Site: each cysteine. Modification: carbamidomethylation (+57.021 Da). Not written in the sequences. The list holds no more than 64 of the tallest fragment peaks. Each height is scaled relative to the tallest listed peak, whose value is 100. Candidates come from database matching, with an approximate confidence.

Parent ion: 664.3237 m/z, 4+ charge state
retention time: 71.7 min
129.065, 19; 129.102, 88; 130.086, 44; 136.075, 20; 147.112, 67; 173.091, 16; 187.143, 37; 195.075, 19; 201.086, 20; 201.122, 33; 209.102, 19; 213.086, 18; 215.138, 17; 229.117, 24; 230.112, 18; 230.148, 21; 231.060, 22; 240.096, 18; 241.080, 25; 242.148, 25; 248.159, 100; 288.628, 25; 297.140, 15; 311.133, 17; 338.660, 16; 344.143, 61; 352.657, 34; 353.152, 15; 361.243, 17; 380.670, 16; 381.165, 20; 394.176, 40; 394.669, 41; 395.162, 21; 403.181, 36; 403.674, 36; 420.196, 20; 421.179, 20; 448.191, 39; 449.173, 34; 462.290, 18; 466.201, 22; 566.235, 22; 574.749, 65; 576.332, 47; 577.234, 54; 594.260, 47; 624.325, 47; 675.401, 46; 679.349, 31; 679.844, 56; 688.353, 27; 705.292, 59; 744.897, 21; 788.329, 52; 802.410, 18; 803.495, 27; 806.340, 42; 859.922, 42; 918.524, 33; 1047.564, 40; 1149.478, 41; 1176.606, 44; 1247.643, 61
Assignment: QEAHQQTLDDLQAEEDKVNTLTK
Posterior probability: 99%
PTMs: none | Calculated monoisotopic mass: 2653.2831 Da | Error: -6.6 ppm | Explained intensity: 83% | Measured neutral mass: 2653.266 Da | Termini: one end was not made by the enzyme
Assignments: y1-H2O+ 129.102, y1-NH3+ 130.086, y1+ 147.112, EA-CO internal 173.091, TL-CO internal 187.143, EA internal 201.086, LD-CO internal 201.122, AH internal 209.102, TL internal 215.138, LD internal 229.117, a2+ 230.112, y2-H2O+ 230.148, DD internal 231.060, b2-H2O+ 240.096, b2-NH3+ 241.080, LQ internal 242.148, y2+ 248.159, b5-H2O++ 288.628, b3-H2O+ 311.133, LDD internal 344.143, b6-H2O++ 352.657, b6-NH3++ 353.152, y3+ 361.243, b7-H2O++ 403.181, b7-NH3++ 403.674, b4-H2O+ 448.191, b4-NH3+ 449.173, y4+ 462.290, b4+ 466.201, b10-H2O++ 574.749, y5+ 576.332, b5-NH3+ 577.234, b5+ 594.260, y11++ 624.325, y6+ 675.401, y12-H2O++ 679.349, y12-NH3++ 679.844, y12++ 688.353, b6-NH3+ 705.292, y13++ 744.897, y14++ 802.410, y7+ 803.495, b7-NH3+ 806.340, y15++ 859.922, y8+ 918.524, y9+ 1047.564, b10-NH3+ 1149.478, y10+ 1176.606, y11+ 1247.643

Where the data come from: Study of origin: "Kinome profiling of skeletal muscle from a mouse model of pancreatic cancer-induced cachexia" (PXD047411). Organism of origin: Mus musculus. Sample details: strain: C57BL/6J; material: quadriceps muscle; extract: multiplexed kinase inhibitor bead enrichment. The digesting enzyme was trypsin. Acquired on Q Exactive HF with HCD.